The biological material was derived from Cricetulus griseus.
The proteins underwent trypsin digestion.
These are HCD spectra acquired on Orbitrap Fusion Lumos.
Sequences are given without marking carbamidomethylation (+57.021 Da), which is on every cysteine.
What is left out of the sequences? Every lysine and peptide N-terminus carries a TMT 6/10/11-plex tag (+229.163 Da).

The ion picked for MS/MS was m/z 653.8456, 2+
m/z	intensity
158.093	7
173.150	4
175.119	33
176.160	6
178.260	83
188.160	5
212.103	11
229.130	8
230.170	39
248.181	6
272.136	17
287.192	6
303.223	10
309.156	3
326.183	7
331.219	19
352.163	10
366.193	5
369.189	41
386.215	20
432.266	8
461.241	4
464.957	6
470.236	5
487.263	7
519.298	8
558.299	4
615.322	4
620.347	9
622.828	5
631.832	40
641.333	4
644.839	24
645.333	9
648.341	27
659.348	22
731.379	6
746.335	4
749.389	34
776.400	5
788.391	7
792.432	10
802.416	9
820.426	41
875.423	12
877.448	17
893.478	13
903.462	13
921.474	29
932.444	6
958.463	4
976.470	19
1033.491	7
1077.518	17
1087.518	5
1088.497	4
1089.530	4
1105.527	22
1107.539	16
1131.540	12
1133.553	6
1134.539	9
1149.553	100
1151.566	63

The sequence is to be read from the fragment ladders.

The precursor has m/z 653.8456 and charge 2+, which gives a neutral mass of 1305.677 Da.

The y ladder begins at 19.018 (water plus a proton) and is read from the C-terminus:
y1 175.119: +156.101 = R
y3 386.215: +211.096 = a gap that fits N + P (order open)
y4 487.263: +101.048 = T
y5 558.299: +71.036 = A
y6 659.348: +101.049 = T
y7 788.391: +129.043 = E
y8 875.423: +87.032 = S
y9 976.470: +101.047 = T
Intact peptide (MH+) less the final y ion: 330.21 = T with the terminal +229.16

b ladder, read from the N-terminal end, beginning with a proton (1.007):
b1 331.219: +330.212 = T with the terminal +229.16
b2 432.266: +101.047 = T
b3 519.298: +87.032 = S
b4 648.341: +129.043 = E
b5 749.389: +101.048 = T
b6 820.426: +71.037 = A
b7 921.474: +101.048 = T
From the last b ion up to MH+ less water: 367.20 = a stretch that the mass alone does not identify

That gives TTSETAT<211.096>R; these steps do not settle the rest.

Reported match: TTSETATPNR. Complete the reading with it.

211.096 Da is PN, whose residues add up to 211.096.
Peptide mass: 1305.673 Da (calculated).

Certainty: near certain
Peak assignments:
158.093 → y1-17
175.119 → y1
212.103 → PN internal
230.170 → whole tag
272.136 → y2-17
303.223 → a1
331.219 → b1
369.189 → y3-17
386.215 → y3
432.266 → b2
470.236 → y4-17
487.263 → y4
519.298 → b3
558.299 → y5
620.347 → a4
641.333 → y6-18
644.839 → parent-18(2+)
645.333 → parent-17(2+)
648.341 → b4
659.348 → y6
731.379 → b5-18
749.389 → b5
788.391 → y7
792.432 → a6
802.416 → b6-18
820.426 → b6
875.423 → y8
893.478 → a7
903.462 → b7-18
921.474 → b7
958.463 → y9-18
976.470 → y9